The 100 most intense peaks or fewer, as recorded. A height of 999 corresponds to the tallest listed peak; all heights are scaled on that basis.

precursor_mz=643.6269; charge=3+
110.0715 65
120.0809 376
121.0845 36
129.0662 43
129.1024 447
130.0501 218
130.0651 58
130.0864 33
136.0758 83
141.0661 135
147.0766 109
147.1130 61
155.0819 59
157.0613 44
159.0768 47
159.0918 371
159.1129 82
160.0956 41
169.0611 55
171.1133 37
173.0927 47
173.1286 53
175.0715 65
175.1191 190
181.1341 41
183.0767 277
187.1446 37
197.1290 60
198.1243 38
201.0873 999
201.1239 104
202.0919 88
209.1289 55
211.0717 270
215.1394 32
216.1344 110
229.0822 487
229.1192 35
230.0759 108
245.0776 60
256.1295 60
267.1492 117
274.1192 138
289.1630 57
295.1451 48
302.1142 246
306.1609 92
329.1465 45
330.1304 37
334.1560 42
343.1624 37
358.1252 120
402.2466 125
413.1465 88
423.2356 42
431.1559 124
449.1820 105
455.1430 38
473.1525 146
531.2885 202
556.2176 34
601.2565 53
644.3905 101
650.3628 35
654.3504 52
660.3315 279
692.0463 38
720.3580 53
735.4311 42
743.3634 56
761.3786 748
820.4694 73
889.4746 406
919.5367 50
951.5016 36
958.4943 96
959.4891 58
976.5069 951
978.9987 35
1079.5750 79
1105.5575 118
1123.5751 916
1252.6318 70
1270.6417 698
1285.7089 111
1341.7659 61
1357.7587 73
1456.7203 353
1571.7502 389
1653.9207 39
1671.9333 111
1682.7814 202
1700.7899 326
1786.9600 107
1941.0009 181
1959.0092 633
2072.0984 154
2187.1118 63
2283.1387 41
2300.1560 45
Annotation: a2 = 201.0873, y8 = 976.5069, y9 = 1123.5751, y6 = 761.3786, y10 = 1270.6417, b2 = 229.0822, y7 = 889.4746, y12 = 1571.7502, immonium F = 120.0809, immonium W = 159.0918, y11 = 1456.7203, y13 = 1700.7899, y5 = 660.3315, b2-H2O = 211.0717, DW internal = 302.1142, a1 = 130.0501, y4 = 531.2885, y13-H2O = 1682.7814, y1 = 175.1191, b4 = 473.1525, DW-CO internal = 274.1192, y3 = 402.2466, EDW internal = 431.1559, b3 = 358.1252, y9-H2O = 1105.5575, FF-CO internal = 267.1492, SK internal = 216.1344, DWF internal = 449.1820, y8-H2O = 958.4943, WF-CO internal = 306.1609, a2 M+1 = 202.0919, EDW-H2O internal = 413.1465, y10-H2O = 1252.6318, ED internal = 245.0776, y8-H2O M+1 = 959.4891, y2 = 289.1630, y6-H2O = 743.3634, y11-NH3²⁺ = 720.3580, FF internal = 295.1451, WF internal = 334.1560, immonium W M+1 = 160.0956, b4-H2O = 455.1430, SK-H2O internal = 198.1243, a3 = 330.1304, immonium F M+1 = 121.0845
ID: (+42.01)-DAEDWFFSKTEELNR
Posterior probability: 0.85
Close rivals: something else (0.15)
Theoretical neutral mass: 1927.8588 Da
Precursor mass error: +0.0 ppm
Explained intensity: 70%
Backbone bonds with an ion: 13 of 14
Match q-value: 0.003
Protein match: Keratin, type I cytoskeletal 17 (KRT17, Q04695)
Position in protein: 270-284
Residues whose order the peaks leave open: D1-A2

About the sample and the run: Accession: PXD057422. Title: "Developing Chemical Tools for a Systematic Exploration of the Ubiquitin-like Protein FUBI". Sampled organism(s): Homo sapiens. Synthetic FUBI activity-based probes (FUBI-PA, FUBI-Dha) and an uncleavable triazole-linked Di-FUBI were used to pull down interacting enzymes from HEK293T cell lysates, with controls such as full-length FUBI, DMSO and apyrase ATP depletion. Recorded for this sample: strain: HEK293T; material: cell lysate pulldown; extract: neutravidin affinity pulldown. Digestion enzyme: trypsin. Acquisition instrument: Orbitrap Exploris 480. Fragment peaks have been charge-reduced to 1+ wherever their charge could be determined.